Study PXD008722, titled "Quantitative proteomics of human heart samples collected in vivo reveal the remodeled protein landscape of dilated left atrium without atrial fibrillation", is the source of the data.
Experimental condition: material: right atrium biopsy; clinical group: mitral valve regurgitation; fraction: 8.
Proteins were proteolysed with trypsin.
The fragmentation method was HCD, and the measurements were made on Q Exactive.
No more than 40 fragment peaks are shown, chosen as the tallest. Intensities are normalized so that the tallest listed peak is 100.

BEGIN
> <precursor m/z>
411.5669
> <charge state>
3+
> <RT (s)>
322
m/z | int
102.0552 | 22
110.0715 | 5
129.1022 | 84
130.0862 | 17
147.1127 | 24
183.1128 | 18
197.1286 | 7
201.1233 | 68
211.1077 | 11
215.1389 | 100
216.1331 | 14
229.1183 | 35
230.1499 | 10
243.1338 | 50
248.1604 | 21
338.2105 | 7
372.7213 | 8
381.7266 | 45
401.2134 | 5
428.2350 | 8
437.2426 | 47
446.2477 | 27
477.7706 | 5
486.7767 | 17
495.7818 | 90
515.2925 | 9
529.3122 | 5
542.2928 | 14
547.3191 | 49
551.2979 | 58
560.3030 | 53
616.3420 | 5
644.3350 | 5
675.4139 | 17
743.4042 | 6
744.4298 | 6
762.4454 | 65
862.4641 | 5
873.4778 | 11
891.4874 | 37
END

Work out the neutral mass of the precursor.
1231.679 Da, obtained as 3 × (m/z − 1.00728).

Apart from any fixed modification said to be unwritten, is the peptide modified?
No modifications to list.

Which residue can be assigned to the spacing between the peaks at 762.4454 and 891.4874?
Between the peaks lies a gap of 129.0420, matching glutamate (E), for which the residue mass is 129.0426.

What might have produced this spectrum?
LEVESKGNKTK (prob. 99%)

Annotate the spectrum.
102.06 is imm E | 129.10 is y1-H2O | 130.09 is y1-NH3 | 147.11 is y1 | 201.12 is int. EV-CO | 211.11 is int. EV-H2O | 215.14 is a2 | 216.13 is int. SK | 229.12 is int. EV | 230.15 is y2-H2O | 243.13 is b2 | 248.16 is y2 | 338.21 is y6++ | 372.72 is y7-H2O++ | 381.73 is y7++ | 401.21 is int. GNKT | 437.24 is y8-H2O++ | 446.25 is y8++ | 486.78 is y9-H2O++ | 495.78 is y9++ | 529.31 is y5-H2O | 547.32 is y5 | 551.30 is y10-H2O++ | 560.30 is y10++ | 675.41 is y6 | 744.43 is y7-H2O | 762.45 is y7 | 873.48 is y8-H2O | 891.49 is y8

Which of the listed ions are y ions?
y1, y2, y5, y6, y7, y8, y9 and y10.

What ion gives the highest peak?
m/z 215.1389 is labelled a2, which refers to the first 2 residues (LE), charge 1+, minus CO.

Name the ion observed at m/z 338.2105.
Peak at m/z 338.2105, assigned y6++: the last 6 residues (KGNKTK), charge 2+.

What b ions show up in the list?
b2.